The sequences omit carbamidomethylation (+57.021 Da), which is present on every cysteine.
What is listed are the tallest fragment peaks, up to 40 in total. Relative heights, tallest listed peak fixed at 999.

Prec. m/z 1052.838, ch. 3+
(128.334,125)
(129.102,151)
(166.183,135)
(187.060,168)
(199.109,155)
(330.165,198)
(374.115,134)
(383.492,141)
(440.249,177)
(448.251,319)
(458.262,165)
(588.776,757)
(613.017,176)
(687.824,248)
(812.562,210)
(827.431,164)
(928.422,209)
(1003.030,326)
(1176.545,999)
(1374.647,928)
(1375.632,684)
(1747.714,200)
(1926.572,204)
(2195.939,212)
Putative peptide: KLESPPPSTNPFLEDEPTPEMEELATEK at M+1
Reliability: 0.60
Other contenders: another sequence or form - 0.40
Matched peaks: 129.10 -> y1-H2O+, 199.11 -> PT internal, 330.17 -> LES internal, 440.25 -> b4-H2O+, 458.26 -> b4+, 588.78 -> y10++, 687.82 -> y12++, 1176.55 -> y10+, 1374.65 -> y12+

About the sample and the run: The sample analysed here came from Homo sapiens. Recorded for this sample: strain: HEK293; material: cells; method: affinity purification LC-MS/MS, Q Exactive. The protease here was trypsin. Fragmentation type: HCD.